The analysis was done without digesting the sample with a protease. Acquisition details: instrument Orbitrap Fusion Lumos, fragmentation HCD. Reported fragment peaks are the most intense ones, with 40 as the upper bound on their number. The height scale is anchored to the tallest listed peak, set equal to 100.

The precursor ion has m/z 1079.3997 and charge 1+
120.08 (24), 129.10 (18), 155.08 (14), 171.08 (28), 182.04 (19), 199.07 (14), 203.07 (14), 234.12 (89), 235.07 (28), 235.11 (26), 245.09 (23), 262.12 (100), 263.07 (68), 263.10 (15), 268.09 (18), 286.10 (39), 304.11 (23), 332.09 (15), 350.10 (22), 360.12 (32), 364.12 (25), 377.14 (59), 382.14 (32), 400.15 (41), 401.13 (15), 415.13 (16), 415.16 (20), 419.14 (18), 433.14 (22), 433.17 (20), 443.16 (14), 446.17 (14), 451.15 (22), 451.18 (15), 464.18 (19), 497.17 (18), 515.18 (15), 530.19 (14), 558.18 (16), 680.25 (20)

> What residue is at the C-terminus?
Phenylalanine, written F.

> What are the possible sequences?
  NFDSTDM[+15.9949]SF (prob. 99%)

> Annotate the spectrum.
| m/z | ion |
|---|---|
| 400.15 | y3 +M[+15.9949]SF |
| 515.18 | y4 +D |
| 262.12 | b2 +NF |
| 377.14 | b3 +D |
| 464.18 | b4 +S |
| 680.25 | b6 +TD |
| 235.11 | y2-H2O |
| 382.14 | y3-H2O |
| 451.18 | y4-CH4SO |
| 497.17 | y4-H2O |
| 446.17 | b4-H2O |
| 234.12 | a2 |
| 286.10 | DST-H2O internal |
| 304.11 | DST internal |
| 332.09 | DM[+15.9949]S-H2O internal |
| 350.10 | DM[+15.9949]S internal |
| 364.12 | TDM[+15.9949] internal |
| 419.14 | DSTD internal |
| 451.15 | STDM[+15.9949] internal |
| 120.08 | Imm-F |

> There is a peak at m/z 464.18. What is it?
Ion: b4. m/z: 464.18. Corresponds to the first 4 residues (NFDS), charge 1+.